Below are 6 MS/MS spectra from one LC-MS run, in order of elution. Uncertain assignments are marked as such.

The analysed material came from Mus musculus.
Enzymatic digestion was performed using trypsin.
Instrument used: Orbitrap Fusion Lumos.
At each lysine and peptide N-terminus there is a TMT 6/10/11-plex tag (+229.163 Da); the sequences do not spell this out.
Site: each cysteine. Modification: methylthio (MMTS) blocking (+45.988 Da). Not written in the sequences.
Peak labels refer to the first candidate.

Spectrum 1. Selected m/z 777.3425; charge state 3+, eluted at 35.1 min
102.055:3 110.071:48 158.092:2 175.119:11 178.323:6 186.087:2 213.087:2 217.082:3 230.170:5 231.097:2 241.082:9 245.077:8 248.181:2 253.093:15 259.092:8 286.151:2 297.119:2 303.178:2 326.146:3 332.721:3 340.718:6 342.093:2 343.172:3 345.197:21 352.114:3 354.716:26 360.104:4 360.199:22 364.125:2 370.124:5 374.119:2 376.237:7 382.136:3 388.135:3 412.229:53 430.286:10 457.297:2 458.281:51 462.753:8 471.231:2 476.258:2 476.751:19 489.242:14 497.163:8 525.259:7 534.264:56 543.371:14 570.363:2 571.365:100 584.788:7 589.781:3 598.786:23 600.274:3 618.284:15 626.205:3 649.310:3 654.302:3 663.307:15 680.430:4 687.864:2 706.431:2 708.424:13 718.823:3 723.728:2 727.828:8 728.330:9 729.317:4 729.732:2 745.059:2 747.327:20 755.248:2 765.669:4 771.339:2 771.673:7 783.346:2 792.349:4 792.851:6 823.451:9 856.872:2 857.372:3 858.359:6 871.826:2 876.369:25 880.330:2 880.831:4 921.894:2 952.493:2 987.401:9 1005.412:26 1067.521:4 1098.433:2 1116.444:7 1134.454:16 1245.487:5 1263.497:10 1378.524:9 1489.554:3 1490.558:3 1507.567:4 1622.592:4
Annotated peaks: y1 +R (175.119); y2 +Q (303.178); y3 +G (360.199); y4 +E (489.242); y5 +E (618.284); y6 +E (747.327); y7 +E (876.369); y8 +E (1005.412); y9 +E (1134.454); y10 +E (1263.497); y11 +D (1378.524); y12 +Q[Deamidated] (1507.567); y13 +D (1622.592); y14^2 +H (880.330); b1 +D (345.197); b2 +L (458.281); b3 +I (571.365); b4 +H (708.424); b4^2 (354.716); b5 +D (823.451); b5^2 (412.229); b6 +Q[Deamidated] (952.493); b6^2 (476.751); b7 +D (1067.521); b7^2 (534.264); b8^2 +E (598.786); b9^2 +E (663.307); b10^2 +E (727.828); b11^2 +E (792.349); b12^2 +E (856.872); y1-NH3 (158.092); y2-NH3 (286.151); y3-NH3 (343.172); y4-H2O (471.231); y5-H2O (600.274); y6-H2O (729.317); y7-H2O (858.359); y8-H2O (987.401); y9-H2O (1116.444); y10-H2O (1245.487); y12-H2O (1489.554); b7-H2O^2 (525.259); b8-H2O^2 (589.781); b9-H2O^2 (654.302); b10-H2O^2 (718.823); b11-H2O^2 (783.346); a2 (430.286); a3 (543.371); a4 (680.430); parent-H2O^3 (771.339); parent-NH3^3 (771.673); internal-GQ (186.087); internal-DQ[Deamidated]-CO (217.082); internal-EE-CO (231.097); internal-EE-H2O (241.082); internal-DQ[Deamidated] (245.077); internal-HD (253.093); internal-EE (259.092); internal-DQ[Deamidated]D (360.104); internal-EEE-H2O (370.124); internal-Q[Deamidated]DE (374.119); internal-HDQ[Deamidated] (382.136); internal-EEE (388.135); internal-HDQ[Deamidated]D (497.163); E immonium (102.055); H immonium (110.071); intact tag (230.170); b10^2+i (728.330); b11^2+i (792.851); b12^2+i (857.372); y12-H2O+i (1490.558)
Best hit: DLIHDQ[Deamidated]DEEEEEEEGQR [99%]
Backbone bonds with an ion: 16 of 16

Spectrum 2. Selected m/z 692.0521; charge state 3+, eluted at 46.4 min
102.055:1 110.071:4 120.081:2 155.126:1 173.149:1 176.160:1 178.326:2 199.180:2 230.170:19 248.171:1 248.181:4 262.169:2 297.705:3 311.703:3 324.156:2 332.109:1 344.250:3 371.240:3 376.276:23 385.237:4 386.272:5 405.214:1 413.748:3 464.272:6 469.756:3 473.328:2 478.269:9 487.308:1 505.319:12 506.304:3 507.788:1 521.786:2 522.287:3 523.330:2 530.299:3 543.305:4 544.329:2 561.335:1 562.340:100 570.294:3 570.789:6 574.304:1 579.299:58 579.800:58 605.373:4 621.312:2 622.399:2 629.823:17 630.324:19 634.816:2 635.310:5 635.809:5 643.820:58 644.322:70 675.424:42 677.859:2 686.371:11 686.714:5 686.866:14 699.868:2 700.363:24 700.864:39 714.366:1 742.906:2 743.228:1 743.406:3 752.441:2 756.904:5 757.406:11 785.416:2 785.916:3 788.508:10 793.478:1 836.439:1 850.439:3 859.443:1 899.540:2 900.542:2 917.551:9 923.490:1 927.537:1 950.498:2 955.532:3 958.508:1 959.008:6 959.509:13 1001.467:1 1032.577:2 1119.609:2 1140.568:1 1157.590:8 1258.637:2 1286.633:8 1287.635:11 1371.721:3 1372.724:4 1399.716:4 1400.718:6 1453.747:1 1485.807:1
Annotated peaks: y1 +K (376.276); y2 +Q[Deamidated] (505.319); y3 +G (562.340); y4 +I (675.424); y5 +L (788.508); y6 +E (917.551); y7 +D (1032.577); y8 +S (1119.609); b1 +R (386.272); b2 +H (523.330); b2^2 (262.169); b3 +V (622.399); b3^2 (311.703); b4^2 +F (385.237); b5^2 +G (413.748); b6 +E (955.532); b6^2 (478.269); b7^2 +S (521.786); b8 +D (1157.590); b8^2 (579.299); b9 +E (1286.633); b9^2 (643.820); b10 +L (1399.716); b10^2 (700.363); b11^2 +I (756.904); b12^2 +G (785.416); y2-H2O (487.308); y3-H2O (544.329); y6-H2O (899.540); y7-H2O^2 (507.788); b2-NH3 (506.304); b3-NH3 (605.373); b4-NH3 (752.441); b6-NH3^2 (469.756); b8-NH3 (1140.568); b8-H2O^2 (570.294); b8-NH3^2 (570.789); b9-H2O^2 (634.816); b9-NH3^2 (635.310); a6 (927.537); a9 (1258.637); a10 (1371.721); parent-NH3^3 (686.371); internal-ESD (332.109); E immonium (102.055); H immonium (110.071); F immonium (120.081); intact tag (230.170); b7^2+i (522.287); b8^2+i (579.800); b9-NH3^2+i (635.809); b9^2+i (644.322); b10^2+i (700.864); b12^2+i (785.916); y6-H2O+i (900.542); b9+i (1287.635); a10+i (1372.724); b10+i (1400.718)
Best hit: RHVFGESDELIGQ[Deamidated]K [99%]
Backbone bonds with an ion: 13 of 13

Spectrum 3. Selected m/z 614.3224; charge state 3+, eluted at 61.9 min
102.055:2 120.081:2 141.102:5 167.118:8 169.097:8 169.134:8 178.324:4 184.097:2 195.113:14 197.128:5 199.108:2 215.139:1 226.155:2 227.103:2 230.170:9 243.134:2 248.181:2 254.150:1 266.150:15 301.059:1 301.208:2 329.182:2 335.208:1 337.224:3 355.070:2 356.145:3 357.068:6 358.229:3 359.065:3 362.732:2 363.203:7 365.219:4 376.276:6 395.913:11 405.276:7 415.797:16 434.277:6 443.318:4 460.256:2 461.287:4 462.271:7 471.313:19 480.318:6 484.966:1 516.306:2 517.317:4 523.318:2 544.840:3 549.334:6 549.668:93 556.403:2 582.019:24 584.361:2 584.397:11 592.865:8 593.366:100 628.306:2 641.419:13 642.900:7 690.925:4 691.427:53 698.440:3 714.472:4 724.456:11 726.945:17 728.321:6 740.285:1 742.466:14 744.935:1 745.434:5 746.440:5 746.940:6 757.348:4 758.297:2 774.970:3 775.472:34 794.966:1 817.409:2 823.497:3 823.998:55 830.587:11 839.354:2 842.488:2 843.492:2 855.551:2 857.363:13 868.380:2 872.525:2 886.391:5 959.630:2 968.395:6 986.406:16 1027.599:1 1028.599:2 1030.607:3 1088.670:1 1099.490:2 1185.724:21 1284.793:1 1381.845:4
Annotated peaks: y6 (857.363); y7 +E (986.406); y8 +L (1099.490); b1 +A (301.208); b2 +G (358.229); b3 +L (471.313); b4 +L (584.397); b5 +G (641.419); b6 +T (742.466); b7 +L (855.551); y5-NH3^2 (356.145); y7-H2O (968.395); b6-H2O (724.456); a3 (443.318); a4 (556.403); a6 (714.472); E immonium (102.055); intact tag (230.170)
Best hit: AGLLGTLEEMRDER and a sodium ion in place of a proton (+21.982 Da), position not fixed by the fragments [90%]

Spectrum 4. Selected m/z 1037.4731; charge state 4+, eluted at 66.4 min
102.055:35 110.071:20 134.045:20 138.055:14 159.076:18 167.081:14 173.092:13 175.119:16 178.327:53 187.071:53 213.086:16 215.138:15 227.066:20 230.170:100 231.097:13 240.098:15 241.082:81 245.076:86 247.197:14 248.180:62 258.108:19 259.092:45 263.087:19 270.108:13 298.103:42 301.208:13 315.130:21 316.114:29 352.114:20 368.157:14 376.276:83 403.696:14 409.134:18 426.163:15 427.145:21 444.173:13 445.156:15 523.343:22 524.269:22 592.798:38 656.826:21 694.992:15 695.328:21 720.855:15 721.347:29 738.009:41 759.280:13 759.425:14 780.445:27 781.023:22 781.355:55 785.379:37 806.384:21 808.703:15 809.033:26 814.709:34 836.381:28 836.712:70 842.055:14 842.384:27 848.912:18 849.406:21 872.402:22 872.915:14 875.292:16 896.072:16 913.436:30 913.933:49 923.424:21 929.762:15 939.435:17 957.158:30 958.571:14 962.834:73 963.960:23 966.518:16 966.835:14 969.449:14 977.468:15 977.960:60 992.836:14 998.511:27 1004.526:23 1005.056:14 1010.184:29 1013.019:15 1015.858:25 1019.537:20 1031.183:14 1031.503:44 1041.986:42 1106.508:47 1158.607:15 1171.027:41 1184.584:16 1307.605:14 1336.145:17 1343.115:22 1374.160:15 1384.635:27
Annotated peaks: y1 +D (134.045); y2 +E (263.087); b5 (806.384); b5^2 (403.696); b7^2 +QL (524.269); b8 +H (1184.584); b8^2 (592.798); b9^2 +Q (656.826); b10^2 +Q (720.855); b11^2 +Q[Deamidated] (785.379); b12^2 +Q (849.406); b13^2 +Q (913.436); b14^2 +Q (977.468); y2-H2O (245.076); y8-H2O (875.292); b22-NH3^2 (1384.635); E immonium (102.055); H immonium (110.071); intact tag (230.170); b13^2+i (913.933)
Best hit: RAACEQLHQQQ[Deamidated]QQQQEETTAATLLLQGEEEGEED isolated at M+2 [40%] / RAACEQLHQQ[Deamidated]QQQQQEETTAATLLLQGEEEGEED isolated at M+2 [35%] / RAACEQLHQ[Deamidated]QQQQQQEETTAATLLLQGEEEGEED isolated at M+2 [5%]

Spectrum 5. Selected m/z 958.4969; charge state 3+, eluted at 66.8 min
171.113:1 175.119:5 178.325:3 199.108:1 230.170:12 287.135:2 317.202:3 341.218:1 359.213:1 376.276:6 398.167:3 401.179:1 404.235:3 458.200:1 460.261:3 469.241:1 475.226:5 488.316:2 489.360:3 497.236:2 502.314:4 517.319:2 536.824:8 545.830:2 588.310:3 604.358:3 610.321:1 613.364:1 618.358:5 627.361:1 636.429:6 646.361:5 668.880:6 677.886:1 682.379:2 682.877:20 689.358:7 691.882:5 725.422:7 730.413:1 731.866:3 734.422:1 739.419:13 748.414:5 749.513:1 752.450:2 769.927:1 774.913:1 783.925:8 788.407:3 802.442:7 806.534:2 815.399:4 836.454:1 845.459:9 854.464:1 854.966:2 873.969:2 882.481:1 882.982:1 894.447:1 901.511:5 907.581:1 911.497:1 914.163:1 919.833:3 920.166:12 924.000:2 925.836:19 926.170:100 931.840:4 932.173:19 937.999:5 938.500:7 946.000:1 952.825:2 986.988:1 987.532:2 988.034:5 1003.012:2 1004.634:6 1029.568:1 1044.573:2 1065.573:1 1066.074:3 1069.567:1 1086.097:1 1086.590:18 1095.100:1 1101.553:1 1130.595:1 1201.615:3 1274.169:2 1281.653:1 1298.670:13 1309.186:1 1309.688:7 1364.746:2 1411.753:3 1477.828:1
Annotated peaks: y1 +R (175.119); y4 +GNE (475.226); y5 +I (588.310); y6 +T (689.358); y7 +I (802.442); y8 +V (901.511); y9 +Q (1029.568); y10 +G (1086.590); y11 +D (1201.615); y12 +P (1298.670); y13 +L (1411.753); b1 +S (317.202); b2 +S (404.235); b3 +L (517.319); b4 +E (646.361); b5^2 +K (502.314); b8^2 +S[Phospho]YE (731.866); b9^2 +L (788.407); b11^2 +PD (894.447); b13^2 +GQ (986.988); y2-NH3 (287.135); y3-NH3 (401.179); y4-NH3 (458.200); y10-NH3 (1069.567); y12-NH3 (1281.653); y17-H3PO4^2 (1065.573); b6-H3PO4^2 (536.824); b7-H3PO4^2 (618.358); b8-H3PO4 (1364.746); b8-H3PO4^2 (682.877); b9-H3PO4 (1477.828); b9-H3PO4^2 (739.419); b11-H3PO4^2 (845.459); b12-H3PO4^2 (873.969); b13-H3PO4^2 (937.999); b14-H3PO4^2 (987.532); parent-H3PO4^3 (925.836); parent-NH3^3 (952.825); internal-QVI (341.218); internal-PDGQ (398.167); internal-PDGQV (497.236); internal-PDGQVI (610.321); intact tag (230.170); b13-H3PO4^2+i (938.500); y17-H3PO4^2+i (1066.074)
Best hit: SSLEKS[Phospho]YELPDGQVITIGNER [99%]
Backbone bonds with an ion: 16 of 20 | Peptide ends: one end was not made by the enzyme

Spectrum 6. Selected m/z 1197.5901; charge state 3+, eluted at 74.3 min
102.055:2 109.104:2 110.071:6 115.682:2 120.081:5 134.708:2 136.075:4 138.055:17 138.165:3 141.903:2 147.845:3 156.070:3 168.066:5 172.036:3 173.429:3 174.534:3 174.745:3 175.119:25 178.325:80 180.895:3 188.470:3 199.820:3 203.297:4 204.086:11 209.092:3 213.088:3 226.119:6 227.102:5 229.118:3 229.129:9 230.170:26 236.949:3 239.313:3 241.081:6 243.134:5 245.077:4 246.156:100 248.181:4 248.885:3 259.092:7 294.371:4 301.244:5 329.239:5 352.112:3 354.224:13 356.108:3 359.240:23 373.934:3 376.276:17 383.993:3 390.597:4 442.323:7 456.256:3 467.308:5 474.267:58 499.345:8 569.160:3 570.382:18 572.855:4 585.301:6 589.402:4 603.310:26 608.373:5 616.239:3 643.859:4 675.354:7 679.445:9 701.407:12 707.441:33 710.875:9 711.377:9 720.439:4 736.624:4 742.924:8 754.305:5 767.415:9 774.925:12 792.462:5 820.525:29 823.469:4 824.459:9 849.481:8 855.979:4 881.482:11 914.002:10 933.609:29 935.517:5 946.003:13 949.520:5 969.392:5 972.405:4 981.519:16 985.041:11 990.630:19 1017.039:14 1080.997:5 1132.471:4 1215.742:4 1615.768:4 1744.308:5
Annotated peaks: y1 +R (175.119); y2 +A (246.156); y3 +I (359.240); y4 +D (474.267); y5 +E (603.310); b1 +V (329.239); b2 +L (442.323); b3 +G (499.345); b4 +A (570.382); b5 +H (707.441); b5^2 (354.224); b6 +I (820.525); b7 +L (933.609); b7^2 (467.308); b8 +G (990.630); b10^2 +PG (572.855); b11 +A (1215.742); b11^2 (608.373); b13^2 +GE (701.407); b14^2 +M[Oxidation] (774.925); b15^2 +V (824.459); b16^2 +N (881.482); b17^2 +E (946.003); b18^2 +A (981.519); b19^2 +A (1017.039); b30^2 (1615.768); y2-NH3 (229.129); y4-H2O (456.256); y5-H2O (585.301); a1 (301.244); a5 (679.445); internal-PGA (226.119); internal-DI (229.118); internal-LE (243.134); internal-ED (245.077); E immonium (102.055); H immonium (110.071); Y immonium (136.075); intact tag (230.170)
Best hit: VLGAHILGPGAGEM[Oxidation]VNEAALALEYGASCEDIAR isolated at M+2 [99%]
Backbone bonds with an ion: 22 of 32